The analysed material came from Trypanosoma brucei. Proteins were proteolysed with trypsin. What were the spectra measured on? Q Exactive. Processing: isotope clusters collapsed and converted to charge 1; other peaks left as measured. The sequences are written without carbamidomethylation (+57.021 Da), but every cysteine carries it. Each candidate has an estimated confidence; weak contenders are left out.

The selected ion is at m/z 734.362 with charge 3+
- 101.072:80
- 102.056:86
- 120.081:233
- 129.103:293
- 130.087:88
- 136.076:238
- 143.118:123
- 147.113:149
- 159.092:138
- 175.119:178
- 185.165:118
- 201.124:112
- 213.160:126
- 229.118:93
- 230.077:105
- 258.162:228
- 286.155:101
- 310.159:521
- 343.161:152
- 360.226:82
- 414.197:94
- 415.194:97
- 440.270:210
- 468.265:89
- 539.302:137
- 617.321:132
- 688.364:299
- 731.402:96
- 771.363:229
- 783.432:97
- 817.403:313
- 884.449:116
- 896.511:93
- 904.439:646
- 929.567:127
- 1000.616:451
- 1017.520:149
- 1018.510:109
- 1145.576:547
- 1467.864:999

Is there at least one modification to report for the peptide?
No, nothing to report.

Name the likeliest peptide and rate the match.
WVEVDAALNDALSEAQENVK
Probability correct: 99%

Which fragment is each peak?
Imm-Q = 101.07, Imm-E = 102.06, y1-H2O+ = 129.10, y1-NH3+ = 130.09, y1+ = 147.11, Imm-W = 159.09, a2+ = 258.16, b2+ = 286.16, int LND = 343.16, y3+ = 360.23, int ALND = 414.20, b3+ = 415.19, y5+ = 617.32, y6+ = 688.36, b7+ = 771.36, y7+ = 817.40, b8+ = 884.45, y8+ = 904.44, y9+ = 1017.52

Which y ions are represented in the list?
y1, y3, y5, y6, y7, y8 and y9.

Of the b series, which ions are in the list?
b2, b3, b7 and b8.

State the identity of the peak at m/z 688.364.
Assignment for m/z 688.364: y6+, i.e. the last 6 residues (AQENVK), charge 1+.

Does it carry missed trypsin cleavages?
Missed sites: 0.